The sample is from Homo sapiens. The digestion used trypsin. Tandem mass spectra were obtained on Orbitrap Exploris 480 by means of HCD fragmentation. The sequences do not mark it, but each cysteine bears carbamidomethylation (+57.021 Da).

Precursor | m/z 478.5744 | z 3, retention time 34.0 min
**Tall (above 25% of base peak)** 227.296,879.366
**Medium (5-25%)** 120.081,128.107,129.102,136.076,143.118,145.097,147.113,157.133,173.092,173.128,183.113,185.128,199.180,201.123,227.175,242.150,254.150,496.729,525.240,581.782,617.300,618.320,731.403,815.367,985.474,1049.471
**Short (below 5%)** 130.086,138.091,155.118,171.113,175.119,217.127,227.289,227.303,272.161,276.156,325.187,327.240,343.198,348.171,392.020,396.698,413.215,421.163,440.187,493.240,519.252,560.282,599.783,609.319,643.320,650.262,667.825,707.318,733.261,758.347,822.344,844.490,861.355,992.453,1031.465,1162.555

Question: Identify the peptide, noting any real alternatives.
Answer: VTAIGIGDM(+15.99)FHEK
Probability: 99%
Competing matches: n/a

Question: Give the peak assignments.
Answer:
120.081 → F immonium
129.102 → y1-H2O
130.086 → y1-NH3
147.113 → y1
173.128 → a2
183.113 → b2-H2O
201.123 → b2
242.150 → internal AIG
254.150 → b3-H2O
272.161 → b3
276.156 → y2
343.198 → internal TAIG
413.215 → y3
440.187 → y7²⁺
493.240 → y9-CH4SO²⁺
496.729 → y8²⁺
525.240 → y9²⁺
560.282 → y4
581.782 → y10²⁺
617.300 → y11²⁺
643.320 → y5-CH4SO
667.825 → y12²⁺
707.318 → y5
758.347 → y6-CH4SO
815.367 → y7-CH4SO
822.344 → y6
861.355 → y7-H2O
879.366 → y7
985.474 → y9-CH4SO
992.453 → y8
1031.465 → y9-H2O
1049.471 → y9
1162.555 → y10

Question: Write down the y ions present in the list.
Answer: y1, y2, y3, y4, y5, y6, y7, y8, y9, y10, y11 and y12.

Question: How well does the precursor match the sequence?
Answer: Theoretical m/z 478.5746; mass error -0.5 ppm.

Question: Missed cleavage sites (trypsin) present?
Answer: No missed cleavages.

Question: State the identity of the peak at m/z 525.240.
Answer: m/z: 525.240 | Ion: y9²⁺ | Description: the last 9 residues (GIGDMFHEK), charge 2+